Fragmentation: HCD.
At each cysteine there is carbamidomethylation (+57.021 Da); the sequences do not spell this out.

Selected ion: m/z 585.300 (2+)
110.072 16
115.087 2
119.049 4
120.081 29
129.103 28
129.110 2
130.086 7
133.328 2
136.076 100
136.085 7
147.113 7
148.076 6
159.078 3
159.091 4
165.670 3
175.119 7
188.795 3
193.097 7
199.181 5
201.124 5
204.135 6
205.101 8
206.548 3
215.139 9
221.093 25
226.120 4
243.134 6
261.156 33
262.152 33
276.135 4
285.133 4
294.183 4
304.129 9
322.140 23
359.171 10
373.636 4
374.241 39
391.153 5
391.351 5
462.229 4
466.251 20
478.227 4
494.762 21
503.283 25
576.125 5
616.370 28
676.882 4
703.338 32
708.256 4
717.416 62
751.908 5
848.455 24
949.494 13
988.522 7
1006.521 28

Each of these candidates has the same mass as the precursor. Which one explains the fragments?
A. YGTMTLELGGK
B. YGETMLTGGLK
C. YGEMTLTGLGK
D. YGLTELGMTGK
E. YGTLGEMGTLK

A, which is YGTMTLELGGK. Per candidate, the matched b and y ions number 11 for A, 5 for B, 6 for C, 5 for D and 6 for E.

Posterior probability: 99%
Interpreted peaks:
Y immonium	136.076
y7	717.416
y4	374.241
y3	261.156
y10	1006.521
y1-H2O	129.103
y6	616.370
b2	221.093
y5	503.283
y8	848.455
b3	322.140
y10-H2O++	494.762
y9-H2O++	466.251
int TL	215.139
b3-H2O	304.129
a2	193.097
y1	147.113
y1-NH3	130.086
y10-H2O	988.522
int LE	243.134
y2	204.135
int GT	159.078